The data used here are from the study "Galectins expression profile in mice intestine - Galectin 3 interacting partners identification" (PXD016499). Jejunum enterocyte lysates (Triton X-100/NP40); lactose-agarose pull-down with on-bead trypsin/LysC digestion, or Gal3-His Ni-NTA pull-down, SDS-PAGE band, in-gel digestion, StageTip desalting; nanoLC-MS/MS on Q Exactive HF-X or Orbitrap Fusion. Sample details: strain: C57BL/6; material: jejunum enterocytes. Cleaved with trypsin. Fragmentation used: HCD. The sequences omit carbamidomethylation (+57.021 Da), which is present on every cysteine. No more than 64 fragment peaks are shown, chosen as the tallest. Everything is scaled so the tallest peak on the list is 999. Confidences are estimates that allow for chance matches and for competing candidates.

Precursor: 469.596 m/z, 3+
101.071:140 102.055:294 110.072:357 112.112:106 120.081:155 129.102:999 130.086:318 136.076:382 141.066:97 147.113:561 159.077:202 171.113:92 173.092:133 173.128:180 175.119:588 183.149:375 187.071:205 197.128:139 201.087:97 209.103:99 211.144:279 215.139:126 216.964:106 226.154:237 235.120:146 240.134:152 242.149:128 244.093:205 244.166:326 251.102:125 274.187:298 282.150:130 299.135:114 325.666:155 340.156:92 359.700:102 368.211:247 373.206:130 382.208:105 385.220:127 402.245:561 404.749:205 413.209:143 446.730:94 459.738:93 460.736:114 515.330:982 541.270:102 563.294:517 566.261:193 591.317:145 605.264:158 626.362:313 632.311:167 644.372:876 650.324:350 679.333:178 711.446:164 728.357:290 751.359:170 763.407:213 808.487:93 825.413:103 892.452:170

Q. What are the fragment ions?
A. 175.119 -> y1, 274.187 -> y2, 402.245 -> y3, 515.330 -> y4, 644.372 -> y5, 591.317 -> y10^2+, 226.154 -> b2, 563.294 -> b5, 282.150 -> b5^2+, 650.324 -> b6, 325.666 -> b6^2+, 763.407 -> b7, 382.208 -> b7^2+, 892.452 -> b8, 446.730 -> b8^2+, 385.220 -> y3-NH3, 626.362 -> y5-H2O, 632.311 -> b6-H2O, 373.206 -> b7-H2O^2+, 173.092 -> AE-CO internal, 201.087 -> AE internal, 209.103 -> HA internal, 235.120 -> PH internal, 242.149 -> LQ internal, 101.071 -> Imm-Q, 102.055 -> Imm-E, 110.072 -> Imm-H

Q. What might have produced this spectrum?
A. KPHAESLELQVR
Probability: 0.99

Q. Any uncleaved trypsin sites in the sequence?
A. No missed cleavages.

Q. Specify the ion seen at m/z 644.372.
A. Identity of m/z 644.372: y5 - the last 5 residues (ELQVR), charge 1+.

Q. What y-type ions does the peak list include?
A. y1, y2, y3, y4, y5 and y10.

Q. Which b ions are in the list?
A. b2, b5, b6, b7 and b8.